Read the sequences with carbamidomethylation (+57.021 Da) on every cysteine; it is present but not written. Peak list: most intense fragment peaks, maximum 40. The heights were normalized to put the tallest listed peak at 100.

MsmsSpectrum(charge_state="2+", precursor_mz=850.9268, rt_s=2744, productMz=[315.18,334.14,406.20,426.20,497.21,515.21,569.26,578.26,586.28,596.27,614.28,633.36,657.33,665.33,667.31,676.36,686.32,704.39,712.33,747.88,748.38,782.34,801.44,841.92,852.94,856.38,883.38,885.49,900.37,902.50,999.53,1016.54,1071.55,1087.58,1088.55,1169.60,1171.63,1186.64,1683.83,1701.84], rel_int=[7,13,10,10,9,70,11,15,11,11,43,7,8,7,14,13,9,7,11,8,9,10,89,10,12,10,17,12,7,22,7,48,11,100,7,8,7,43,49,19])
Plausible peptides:
  STYYVANTPASTLQGK [90%]
Modified residues: none; Elemental formula: C75H117N19O26; Monoisotopic mass: 1699.8417 Da; Backbone bonds with an ion: 7 of 15; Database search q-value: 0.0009; Organism: Flavobacterium johnsoniae; Order not shown by the fragments: S1-Y4, S11-K16
Peak labels: 334.14 [b3-H2O+]; 426.20 [YYV internal]; 497.21 [b4-H2O+]; 515.21 [b4+]; 586.28 [a5+]; 596.27 [b5-H2O+]; 614.28 [b5+]; 633.36 [y6+]; 667.31 [b6-H2O+]; 704.39 [y7+]; 747.88 [y14-H2O++]; 748.38 [y14-NH3++]; 782.34 [b7-NH3+]; 801.44 [y8+]; 841.92 [prec-H2O++]; 883.38 [b8-NH3+]; 902.50 [y9+]; 1016.54 [y10+]; 1087.58 [y11+]; 1169.60 [y12-NH3+]; 1186.64 [y12+]

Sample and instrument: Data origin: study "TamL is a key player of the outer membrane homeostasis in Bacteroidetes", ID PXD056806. The sample was obtained from Flavobacterium johnsoniae. Sample details: medium: CYE medium. Digestion: trypsin. Acquisition was done on timsTOF Pro.